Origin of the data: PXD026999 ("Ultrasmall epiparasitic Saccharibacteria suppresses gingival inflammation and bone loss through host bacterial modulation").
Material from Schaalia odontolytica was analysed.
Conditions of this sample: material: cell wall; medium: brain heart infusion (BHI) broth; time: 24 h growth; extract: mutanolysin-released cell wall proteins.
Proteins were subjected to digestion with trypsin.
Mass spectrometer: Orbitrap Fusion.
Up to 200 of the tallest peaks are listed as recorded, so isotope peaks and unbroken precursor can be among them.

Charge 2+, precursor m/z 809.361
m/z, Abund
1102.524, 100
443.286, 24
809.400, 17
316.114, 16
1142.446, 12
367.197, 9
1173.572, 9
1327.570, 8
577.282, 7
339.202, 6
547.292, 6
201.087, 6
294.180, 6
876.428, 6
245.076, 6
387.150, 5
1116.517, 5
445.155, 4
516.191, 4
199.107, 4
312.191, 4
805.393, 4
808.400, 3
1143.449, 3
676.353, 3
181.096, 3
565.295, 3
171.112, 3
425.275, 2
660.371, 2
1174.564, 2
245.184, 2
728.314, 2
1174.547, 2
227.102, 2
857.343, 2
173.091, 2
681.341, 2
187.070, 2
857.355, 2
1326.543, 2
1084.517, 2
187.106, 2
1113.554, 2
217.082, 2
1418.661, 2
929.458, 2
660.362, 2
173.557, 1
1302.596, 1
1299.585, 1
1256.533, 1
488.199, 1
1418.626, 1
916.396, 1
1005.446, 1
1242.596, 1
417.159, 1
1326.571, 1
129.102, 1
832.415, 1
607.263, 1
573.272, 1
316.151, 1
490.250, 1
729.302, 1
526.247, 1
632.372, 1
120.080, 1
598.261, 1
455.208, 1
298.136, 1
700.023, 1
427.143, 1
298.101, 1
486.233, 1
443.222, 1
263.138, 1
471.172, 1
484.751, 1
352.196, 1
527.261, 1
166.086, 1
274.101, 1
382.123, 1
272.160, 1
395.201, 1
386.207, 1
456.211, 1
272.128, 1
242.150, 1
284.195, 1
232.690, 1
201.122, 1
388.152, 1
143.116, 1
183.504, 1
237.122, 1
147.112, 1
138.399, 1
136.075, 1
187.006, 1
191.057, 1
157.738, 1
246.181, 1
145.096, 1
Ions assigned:
y(1) +K	147.11
y(2) +V	246.18
y(4) +DE	490.25
y(5) +S	577.28
y(6) +V	676.35
y(7) +E	805.39
y(8) +A	876.43
y(10) +PE	1102.52
y(11) +A	1173.57
y(12) +E	1302.60
b(2) +AE	201.09
b(3) +D	316.11
b(4) +E	445.16
b(5) +A	516.19
y(1)-18	129.10
y(10)-18	1084.52
b(3)-18	298.10
b(4)-18	427.14
a(2)	173.09
a(4)	417.16
a(5)	488.20
internal-VS	187.11
internal-PE-28	199.11
internal-ED-28	217.08
internal-PE	227.10
internal-ED	245.08
internal-EVS	316.15
internal-PEAEV	526.25
Best match: AEDEAPEAEVSDEVK (high, 99%)
Chemical formula: C66H104N16O31
Explained intensity: 50%
Bonds covered: 11 of 14
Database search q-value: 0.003
From protein: Large-conductance mechanosensitive channel (mscL, A0A0V8RY79)
Position in protein: 102-116
Taxon: Schaalia odontolytica
Observed mass: 1616.707 Da